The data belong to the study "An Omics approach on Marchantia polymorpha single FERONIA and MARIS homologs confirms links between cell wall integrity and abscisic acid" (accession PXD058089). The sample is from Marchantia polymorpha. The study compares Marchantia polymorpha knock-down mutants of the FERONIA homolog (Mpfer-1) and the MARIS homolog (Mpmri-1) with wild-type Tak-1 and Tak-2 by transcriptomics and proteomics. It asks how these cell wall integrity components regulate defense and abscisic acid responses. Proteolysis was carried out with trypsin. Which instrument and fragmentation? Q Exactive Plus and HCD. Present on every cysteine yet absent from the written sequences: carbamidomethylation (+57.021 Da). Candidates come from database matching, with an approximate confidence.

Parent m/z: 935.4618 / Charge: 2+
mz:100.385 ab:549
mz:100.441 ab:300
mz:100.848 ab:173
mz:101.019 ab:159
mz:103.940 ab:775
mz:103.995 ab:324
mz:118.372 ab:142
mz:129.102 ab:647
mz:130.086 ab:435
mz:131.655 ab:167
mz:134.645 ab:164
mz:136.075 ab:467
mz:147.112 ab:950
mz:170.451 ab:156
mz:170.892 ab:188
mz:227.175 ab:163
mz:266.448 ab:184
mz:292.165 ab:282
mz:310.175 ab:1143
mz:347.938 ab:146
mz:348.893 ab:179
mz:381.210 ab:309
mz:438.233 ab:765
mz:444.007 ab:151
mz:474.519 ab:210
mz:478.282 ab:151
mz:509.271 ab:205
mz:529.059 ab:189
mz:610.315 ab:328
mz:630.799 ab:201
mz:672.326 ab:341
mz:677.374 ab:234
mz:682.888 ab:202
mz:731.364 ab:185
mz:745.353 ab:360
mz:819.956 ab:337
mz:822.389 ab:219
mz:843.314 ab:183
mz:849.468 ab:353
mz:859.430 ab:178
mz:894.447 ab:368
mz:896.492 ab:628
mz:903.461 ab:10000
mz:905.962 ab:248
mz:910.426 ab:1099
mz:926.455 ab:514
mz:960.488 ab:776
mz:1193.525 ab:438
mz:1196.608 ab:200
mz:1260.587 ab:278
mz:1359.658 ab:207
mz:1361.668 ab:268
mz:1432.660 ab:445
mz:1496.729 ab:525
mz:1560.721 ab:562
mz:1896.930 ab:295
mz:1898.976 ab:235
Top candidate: ILM[+15.9949]FRPADGNETAGAYK (99%)
Mods: oxidation on M3; Elemental formula: C82H128N22O26S; Precursor mass error: -0.0 ppm; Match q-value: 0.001; Protein's organism: Marchantia polymorpha; Peptide ends: one end was not made by the enzyme; Residues the ladder does not order: F4-R5, P6-D8, G9-E11
Annotated peaks: 147.112 y1 +K, 310.175 y2 +Y, 381.210 y3 +A, 438.233 y4 +G, 509.271 y5 +A, 610.315 y6 +T, 910.426 y9 +GNE, 1193.525 y12 +PAD, 1496.729 y14 +FR, 822.389 y15²⁺ +M[+15.9949], 227.175 b2 +IL, 677.374 b5 +M[+15.9949]FR, 960.488 b8 +PAD, 1260.587 b11 +GNE, 630.799 b11²⁺, 1361.668 b12 +T, 1432.660 b13 +A, 745.353 b14²⁺ +G, 1560.721 b15 +A, 129.102 y1-H2O, 130.086 y1-NH3, 292.165 y2-H2O, 896.492 b8-CH4SO, 672.326 b12-H2O²⁺, 903.461 parent-CH4SO²⁺, 926.455 parent-H2O²⁺, 136.075 Y immonium